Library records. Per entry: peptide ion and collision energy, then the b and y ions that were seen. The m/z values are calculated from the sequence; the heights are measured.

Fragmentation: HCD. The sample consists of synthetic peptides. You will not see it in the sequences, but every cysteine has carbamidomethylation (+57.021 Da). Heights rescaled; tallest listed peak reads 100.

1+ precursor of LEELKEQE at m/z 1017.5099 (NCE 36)
243.134;52.0% b2
276.119;5.0% y2
372.177;100.0% b3
485.261;22.0% b4
533.257;39.0% y4
613.356;6.0% b5
646.341;14.0% y5
742.398;46.0% b6
775.383;7.0% y6
870.457;15.0% b7

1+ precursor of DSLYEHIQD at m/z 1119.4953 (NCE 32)
203.066;2.0% b2
262.103;4.0% y2
316.150;15.0% b3
375.187;4.0% y3
479.214;13.0% b4
512.246;39.0% y4
608.256;16.0% b5
641.289;9.0% y5
745.315;100.0% b6
804.352;5.0% y6
858.399;35.0% b7
917.436;1.0% y7
986.458;10.0% b8
1004.468;3.0% y8

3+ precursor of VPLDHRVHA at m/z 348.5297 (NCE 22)
197.128;1.0% b2
227.114;1.0% y2
310.175;33.0% y5^2
367.688;3.0% y6^2
424.230;15.0% y7^2
425.239;6.0% b4
472.757;100.0% y8^2
619.342;4.0% y5
734.369;4.0% y6

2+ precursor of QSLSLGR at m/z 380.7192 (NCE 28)
175.119;6.0% y1
216.098;50.0% b2
232.140;8.0% y2
329.182;2.0% b3
345.224;9.0% y3
432.257;57.0% y4
545.341;100.0% y5

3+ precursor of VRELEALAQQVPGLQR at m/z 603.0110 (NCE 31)
175.119;4.0% y1
285.672;21.0% y5^2
349.695;2.0% b6^2
406.237;8.0% b7^2
441.756;8.0% b8^2
473.283;5.0% y4
505.785;5.0% b9^2
569.814;8.0% b10^2
570.336;100.0% y5
619.349;3.0% b11^2
627.346;4.0% b5
669.404;12.0% y6
698.383;14.0% b6
797.463;11.0% y7
811.467;27.0% b7
882.504;20.0% b8
925.521;4.0% y8
1010.563;10.0% b9
1138.621;9.0% b10
1237.690;4.0% b11

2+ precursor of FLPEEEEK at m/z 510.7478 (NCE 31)
147.113;4.0% y1
261.160;11.0% b2
276.155;7.0% y2
380.672;71.0% y6^2
405.198;4.0% y3
437.214;1.0% y7^2
534.241;13.0% y4
663.283;13.0% y5
760.336;100.0% y6
873.420;2.0% y7

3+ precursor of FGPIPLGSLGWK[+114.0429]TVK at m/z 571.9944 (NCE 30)
147.113;6.0% y1
205.097;12.0% b2
246.181;2.0% y2
302.150;7.0% b3
347.229;6.0% y3
388.227;6.0% y5^2
415.234;7.0% b4
416.737;4.0% y6^2
473.279;3.0% y7^2
512.287;3.0% b5
516.795;1.0% y8^2
545.306;3.0% y9^2
589.367;10.0% y4
601.848;3.0% y10^2
625.371;1.0% b6
650.375;100.0% y11^2
682.392;2.0% b7
706.917;5.0% y12^2
755.443;4.0% y13^2
769.424;5.0% b8
775.446;8.0% y5
783.954;6.0% y14^2
832.468;28.0% y6
939.530;1.0% b10
945.552;4.0% y7
1032.584;3.0% y8
1089.605;13.0% y9
1202.689;2.0% y10
1299.742;6.0% y11

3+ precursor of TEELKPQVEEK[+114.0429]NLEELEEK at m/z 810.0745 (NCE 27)
147.113;27.0% y1
203.103;84.0% y3^2
231.098;93.0% b2
276.155;29.0% y2
360.140;90.0% b3
405.198;25.0% y3
445.229;8.0% y7^2
463.253;9.0% b8^2
473.224;46.0% b4
518.282;31.0% y4
601.319;12.0% b5
623.320;30.0% y9^2
647.325;30.0% y5
687.841;9.0% y10^2
713.365;17.0% b11^2
770.386;14.0% b12^2
776.367;82.0% y6
801.896;68.0% y12^2
826.430;19.0% b7
826.928;12.0% b13^2
889.451;61.0% y7
891.449;10.0% b14^2
914.452;100.0% y14^2
925.499;20.0% b8
978.500;51.0% y15^2
1003.494;77.0% y8
1012.513;10.0% b16^2
1035.042;29.0% y16^2
1054.542;24.0% b9
1099.563;79.0% y17^2
1183.584;18.0% b10
1245.632;16.0% y9
1374.675;16.0% y10
1503.717;12.0% y11